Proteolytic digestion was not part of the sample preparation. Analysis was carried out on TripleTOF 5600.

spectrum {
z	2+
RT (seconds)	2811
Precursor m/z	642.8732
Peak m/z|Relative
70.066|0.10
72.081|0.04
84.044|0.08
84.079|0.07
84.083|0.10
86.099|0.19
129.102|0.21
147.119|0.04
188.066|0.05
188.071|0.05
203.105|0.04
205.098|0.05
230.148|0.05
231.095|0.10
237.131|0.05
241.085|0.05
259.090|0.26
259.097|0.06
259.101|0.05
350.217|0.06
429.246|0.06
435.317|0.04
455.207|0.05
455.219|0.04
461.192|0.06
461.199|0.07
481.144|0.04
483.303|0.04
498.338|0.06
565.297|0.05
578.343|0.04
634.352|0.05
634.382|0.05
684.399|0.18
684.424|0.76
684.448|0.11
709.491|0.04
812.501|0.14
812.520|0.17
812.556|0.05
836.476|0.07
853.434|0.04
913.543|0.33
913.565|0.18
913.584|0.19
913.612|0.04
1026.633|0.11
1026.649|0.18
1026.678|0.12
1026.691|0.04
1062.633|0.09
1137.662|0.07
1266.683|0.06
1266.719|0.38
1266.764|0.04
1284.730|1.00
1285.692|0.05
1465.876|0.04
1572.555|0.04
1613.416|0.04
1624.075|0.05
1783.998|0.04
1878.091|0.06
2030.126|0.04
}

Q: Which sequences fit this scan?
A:
- EELTKPRLLW	99%

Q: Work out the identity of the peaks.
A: y1 (205.098), y5 (684.424), y6 (812.520), y7 (913.565), y8 (1026.649), y9++ (578.343), b2 (259.090), y9-H2O (1137.662), b2-H2O (241.085), b4-H2O (455.219), b7-H2O (836.476), b9-H2O (1062.633), a2 (231.095), parent-NH3++ (634.352), parent (1284.730), TKPR internal (483.303), imm. P (70.066), imm. E-H2O (84.044), imm. L/I (86.099)

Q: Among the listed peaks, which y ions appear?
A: y1, y5, y6, y7, y8 and y9.

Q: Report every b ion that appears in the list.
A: b2.

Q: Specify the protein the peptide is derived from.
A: Rab proteins geranylgeranyltransferase component A 2 (CHML, P26374), residues 541 to 550.